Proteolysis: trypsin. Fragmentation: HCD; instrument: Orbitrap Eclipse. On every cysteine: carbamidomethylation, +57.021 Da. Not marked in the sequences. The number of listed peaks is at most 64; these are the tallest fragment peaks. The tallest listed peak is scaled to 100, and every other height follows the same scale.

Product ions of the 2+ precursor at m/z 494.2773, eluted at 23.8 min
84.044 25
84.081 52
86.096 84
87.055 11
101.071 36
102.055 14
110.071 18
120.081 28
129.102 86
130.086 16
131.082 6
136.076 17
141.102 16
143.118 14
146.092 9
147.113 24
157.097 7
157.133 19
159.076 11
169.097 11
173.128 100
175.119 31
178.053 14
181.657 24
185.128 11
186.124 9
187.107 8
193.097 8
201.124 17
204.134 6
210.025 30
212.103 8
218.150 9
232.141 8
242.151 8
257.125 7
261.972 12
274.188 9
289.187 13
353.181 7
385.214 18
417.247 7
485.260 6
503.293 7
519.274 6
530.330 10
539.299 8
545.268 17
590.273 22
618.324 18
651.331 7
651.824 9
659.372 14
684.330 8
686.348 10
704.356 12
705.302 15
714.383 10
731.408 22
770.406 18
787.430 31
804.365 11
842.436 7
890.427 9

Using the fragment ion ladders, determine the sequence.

Precursor record: m/z 494.2773 | charge 2+ | neutral mass 986.540 Da.

Here is the y series, read from the C-terminus and starting from water plus a proton (19.018):
y1 147.113: +128.095 = K
y2 218.150: +71.037 = A
y3 289.187: +71.037 = A
y4 417.247: +128.060 = Q
y5 530.330: +113.083 = L/I
y6 659.372: +129.042 = E
y7 787.430: +128.058 = Q
Taking the last y ion from MH+ leaves 200.12 = a gap that fits L/I + S, or T + V (order open)

b ladder, read from the N-terminal end, beginning with a proton (1.007):
b2 201.124: +200.117 = a gap that fits L/I + S, or T + V (order open)
b 770.406: +569.282 = a stretch of undetermined residues
Between the last b ion and the whole peptide (MH+ - H2O): 199.13 = a gap that fits A + K (order open)

So far the sequence reads [gap 200.117]QELQAAK, with masses in place of the unread parts. Read L as L or I.

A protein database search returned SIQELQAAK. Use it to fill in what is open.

SI weighs 200.116, for the gap of 200.117.
The whole peptide comes to 986.540 Da, against 986.540 measured.

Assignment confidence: very high
Matched peaks: {"imm. E-18": 84.044, "imm. K-17": 84.081, "imm. L/I": 86.096, "imm. Q": 101.071, "imm. E": 102.055, "y(1)-18": 129.102, "y(1)-17": 130.086, "y(1)": 147.113, "a(2)": 173.128, "b(2)": 201.124, "y(2)": 218.150, "y(3)": 289.187, "y(7)-18^2": 385.214, "y(4)": 417.247, "y(5)": 530.330, "y(6)": 659.372, "b(7)": 770.406, "y(7)": 787.430}